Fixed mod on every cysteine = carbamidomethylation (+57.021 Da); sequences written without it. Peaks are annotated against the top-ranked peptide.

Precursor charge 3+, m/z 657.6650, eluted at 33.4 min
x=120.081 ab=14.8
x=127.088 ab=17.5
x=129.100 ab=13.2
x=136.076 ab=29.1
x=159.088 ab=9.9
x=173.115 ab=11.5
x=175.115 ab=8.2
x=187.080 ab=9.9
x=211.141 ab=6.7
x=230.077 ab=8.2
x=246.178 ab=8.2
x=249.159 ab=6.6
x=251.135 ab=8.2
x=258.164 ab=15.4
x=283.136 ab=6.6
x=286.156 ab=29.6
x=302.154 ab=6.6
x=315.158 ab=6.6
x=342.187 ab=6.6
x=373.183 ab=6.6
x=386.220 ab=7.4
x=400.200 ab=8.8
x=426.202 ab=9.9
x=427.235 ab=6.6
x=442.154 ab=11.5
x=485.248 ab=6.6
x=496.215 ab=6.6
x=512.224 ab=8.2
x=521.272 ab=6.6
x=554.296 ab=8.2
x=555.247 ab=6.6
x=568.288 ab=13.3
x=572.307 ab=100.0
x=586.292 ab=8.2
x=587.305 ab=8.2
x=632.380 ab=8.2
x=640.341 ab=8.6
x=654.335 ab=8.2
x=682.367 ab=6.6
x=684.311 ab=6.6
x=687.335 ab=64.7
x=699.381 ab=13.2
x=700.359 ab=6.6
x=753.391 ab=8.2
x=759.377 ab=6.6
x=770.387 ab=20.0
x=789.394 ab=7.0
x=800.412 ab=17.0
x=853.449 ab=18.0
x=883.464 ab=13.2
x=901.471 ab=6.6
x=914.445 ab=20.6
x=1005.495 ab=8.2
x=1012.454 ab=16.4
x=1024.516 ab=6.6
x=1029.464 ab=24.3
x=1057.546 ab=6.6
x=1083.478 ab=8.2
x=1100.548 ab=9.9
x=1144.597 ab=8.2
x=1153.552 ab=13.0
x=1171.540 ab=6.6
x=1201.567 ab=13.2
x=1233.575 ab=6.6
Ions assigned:
246.178 y2
572.307 y5
687.335 y6
800.412 y7
914.445 y8
1029.464 y9
1100.548 y10
1201.567 y11
286.156 b2
586.292 b5
699.381 b6
1057.546 b10
1171.540 b11
129.100 y1-H2O
554.296 y5-H2O
1012.454 y9-NH3
1083.478 y10-NH3
568.288 b5-H2O
682.367 b6-NH3
753.391 b7-NH3
853.449 b8-H2O
1153.552 b11-H2O
258.164 a2
230.077 int DN
400.200 int WVN
426.202 int PNDV
442.154 int DPND
Possible peptides:
1. VWVNSLATADNIDPNDVK (confidence 99%)
Modifications: none
Calculated monoisotopic mass: 1969.9745 Da
Share of listed intensity explained: 59%
Taxon: Ornithodoros moubata
Precursor neutral mass: 1969.973 Da

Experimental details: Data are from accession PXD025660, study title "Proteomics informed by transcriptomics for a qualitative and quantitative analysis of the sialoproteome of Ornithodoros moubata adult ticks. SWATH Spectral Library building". The biological source of the sample is Ornithodoros moubata. Conditions of this sample: material: saliva; time: adult, newly moulted, 4 months old; treatment: pilocarpine-stimulated salivation. Proteolysis: trypsin. Recorded on TripleTOF 6600.